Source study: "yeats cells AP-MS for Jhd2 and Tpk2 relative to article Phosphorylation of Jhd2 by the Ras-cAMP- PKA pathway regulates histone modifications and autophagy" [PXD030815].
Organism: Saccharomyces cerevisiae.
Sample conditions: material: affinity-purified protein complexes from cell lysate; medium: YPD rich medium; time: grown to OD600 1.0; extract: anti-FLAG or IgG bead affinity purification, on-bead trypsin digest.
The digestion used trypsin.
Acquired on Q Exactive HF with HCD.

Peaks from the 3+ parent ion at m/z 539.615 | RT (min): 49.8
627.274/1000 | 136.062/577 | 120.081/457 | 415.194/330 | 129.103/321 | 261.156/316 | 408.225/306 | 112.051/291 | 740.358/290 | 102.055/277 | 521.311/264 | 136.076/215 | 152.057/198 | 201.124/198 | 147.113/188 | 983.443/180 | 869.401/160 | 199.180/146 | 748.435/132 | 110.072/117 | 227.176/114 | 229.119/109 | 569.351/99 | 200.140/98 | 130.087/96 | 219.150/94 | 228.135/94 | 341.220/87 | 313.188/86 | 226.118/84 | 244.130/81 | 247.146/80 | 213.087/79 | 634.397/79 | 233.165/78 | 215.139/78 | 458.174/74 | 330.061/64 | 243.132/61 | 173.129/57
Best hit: REEPDLENLLFNK
Estimated confidence: confident, 99%
Could also be: nothing close
Chemical formula: C71H113N19O24
Calculated monoisotopic mass: 1615.8206 Da
Matched intensity: 72%
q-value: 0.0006
Protein: 6-phosphogluconate dehydrogenase, decarboxylating 1 (GND1, P38720)
Species: Saccharomyces cerevisiae
Specificity: one end was not made by the enzyme
Order not fixed by the main ion series: R1-E3, P4-D5
Peak identities:
- 102.055: immonium E
- 120.081: immonium F
- 129.103: y(1)-H2O
- 130.087: y(1)-NH3
- 147.113: y(1)
- 199.180: int. LL-CO
- 200.140: int. NL-CO
- 201.124: int. DL-CO
- 213.087: int. PD
- 215.139: int. LE-CO
- 227.176: int. LL
- 228.135: int. NL
- 229.119: int. DL
- 243.132: int. LE
- 244.130: y(2)-NH3
- 261.156: y(2)
- 341.220: int. NLL
- 408.225: y(3)
- 415.194: b(3)
- 521.311: y(4)
- 627.274: b(5)
- 634.397: y(5)
- 740.358: b(6)
- 748.435: y(6)
- 869.401: b(7)
- 983.443: b(8)